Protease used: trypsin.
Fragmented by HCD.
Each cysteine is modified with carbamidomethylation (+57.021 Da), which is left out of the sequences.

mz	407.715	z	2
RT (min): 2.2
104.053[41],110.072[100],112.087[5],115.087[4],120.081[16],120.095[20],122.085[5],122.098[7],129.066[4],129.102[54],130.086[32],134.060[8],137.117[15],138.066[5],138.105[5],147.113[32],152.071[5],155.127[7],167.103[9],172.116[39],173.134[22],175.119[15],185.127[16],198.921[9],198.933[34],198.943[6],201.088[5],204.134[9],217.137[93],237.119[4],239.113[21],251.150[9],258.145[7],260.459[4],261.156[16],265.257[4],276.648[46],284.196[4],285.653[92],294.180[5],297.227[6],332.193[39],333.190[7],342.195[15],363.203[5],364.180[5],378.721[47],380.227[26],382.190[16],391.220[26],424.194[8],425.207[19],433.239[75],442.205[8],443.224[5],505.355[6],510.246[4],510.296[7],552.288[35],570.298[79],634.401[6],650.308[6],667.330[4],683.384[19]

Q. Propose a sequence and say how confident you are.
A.
1. MLHTAGGK: 99%

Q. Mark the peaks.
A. {"M immonium": 104.053, "H immonium": 110.072, "int(AG)": 129.066, "y1-H2O+": 129.102, "y1-NH3+": 130.086, "y1+": 147.113, "y2+": 204.134, "a2+": 217.137, "int(HT)": 239.113, "int(LH)": 251.150, "y3+": 261.156, "y6-H2O++": 276.648, "y6++": 285.653, "y4+": 332.193, "y7-H2O++": 333.190, "y7++": 342.195, "b3-H2O+": 364.180, "b3+": 382.190, "y5+": 433.239, "y6-H2O+": 552.288, "y6+": 570.298, "b7-H2O+": 650.308, "y7+": 683.384}

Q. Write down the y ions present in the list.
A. y1, y2, y3, y4, y5, y6 and y7.